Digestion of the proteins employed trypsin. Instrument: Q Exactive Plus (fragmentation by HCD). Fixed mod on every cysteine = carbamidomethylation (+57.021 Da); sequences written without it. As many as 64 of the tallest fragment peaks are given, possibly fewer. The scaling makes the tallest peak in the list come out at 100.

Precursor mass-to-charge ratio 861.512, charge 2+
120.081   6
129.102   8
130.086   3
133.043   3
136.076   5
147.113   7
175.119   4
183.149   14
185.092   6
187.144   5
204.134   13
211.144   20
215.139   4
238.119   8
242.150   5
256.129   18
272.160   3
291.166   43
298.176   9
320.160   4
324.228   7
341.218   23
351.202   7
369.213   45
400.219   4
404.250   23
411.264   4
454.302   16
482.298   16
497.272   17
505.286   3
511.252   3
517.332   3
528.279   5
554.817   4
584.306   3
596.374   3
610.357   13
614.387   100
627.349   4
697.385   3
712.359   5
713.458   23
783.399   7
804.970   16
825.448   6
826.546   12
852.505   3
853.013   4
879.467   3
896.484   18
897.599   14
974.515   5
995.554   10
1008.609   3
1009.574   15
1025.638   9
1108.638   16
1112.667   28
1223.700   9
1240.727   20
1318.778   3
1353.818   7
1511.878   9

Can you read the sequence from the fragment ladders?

Neutral mass 1721.009 Da (precursor m/z 861.512, 2+).

Reading from the C-terminal end, the y series starts at water plus a proton (19.018):
y1 147.113: +128.095 = K
y2 204.134: +57.021 = G
y3 291.166: +87.032 = S
y4 404.250: +113.084 = L/I
y5 517.332: +113.082 = L/I
y6 614.387: +97.055 = P
y7 713.458: +99.071 = V
y8 826.546: +113.088 = L/I
y10 1025.638: +199.092 = a gap, perhaps A + Q
y11 1112.667: +87.029 = S
y12 1240.727: +128.060 = Q
y13 1353.818: +113.091 = L/I
y15 1511.878: +158.060 = a gap, perhaps A + S, or G + T
MH+ exceeds the last y ion by 210.14, corresponding to a gap, perhaps L/I + P

b series, N-terminal end first, starting from the mass of a proton (1.007):
b2 211.144: +210.137 = a gap, perhaps L/I + P
b3 298.176: +87.032 = S
b4 369.213: +71.037 = A
b5 482.298: +113.085 = L/I
b6 610.357: +128.059 = Q
b7 697.385: +87.028 = S
b8 825.448: +128.063 = Q
b9 896.484: +71.036 = A
b10 1009.574: +113.090 = L/I
b11 1108.638: +99.064 = V
b13 1318.778: +210.140 = a gap, perhaps L/I + P

These singly charged ions give only part of the sequence: [210.137]SALQSQALVPLLSGK. Mass does not tell L from I, so L stands for either.

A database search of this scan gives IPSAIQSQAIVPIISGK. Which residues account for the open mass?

210.137 Da is IP, whose residues add up to 210.137.
The whole peptide comes to 1721.009 Da, against 1721.009 measured.

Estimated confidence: confident, 99%
Peak annotations: 129.102 y1-H2O, 130.086 y1-NH3, 147.113 y1, 183.149 a2, 185.092 int. PS, 204.134 y2, 211.144 b2, 238.119 int. PSA-H2O, 242.150 int. IQ, 256.129 int. PSA, 272.160 int. SAI, 291.166 y3, 298.176 b3, 324.228 int. PII, 341.218 a4, 351.202 b4-H2O, 369.213 b4, 400.219 int. SAIQ, 404.250 y4, 454.302 a5, 482.298 b5, 497.272 int. PSAIQ, 517.332 y5, 584.306 int. PSAIQS, 596.374 y6-H2O, 610.357 b6, 614.387 y6, 697.385 b7, 713.458 y7, 804.970 y16++, 825.448 b8, 826.546 y8, 852.505 p-H2O++, 853.013 p-H2O++ M+1, 879.467 b9-NH3, 896.484 b9, 1008.609 y10-NH3, 1009.574 b10, 1025.638 y10, 1108.638 b11, 1112.667 y11, 1223.700 y12-NH3, 1240.727 y12, 1318.778 b13, 1353.818 y13, 1511.878 y15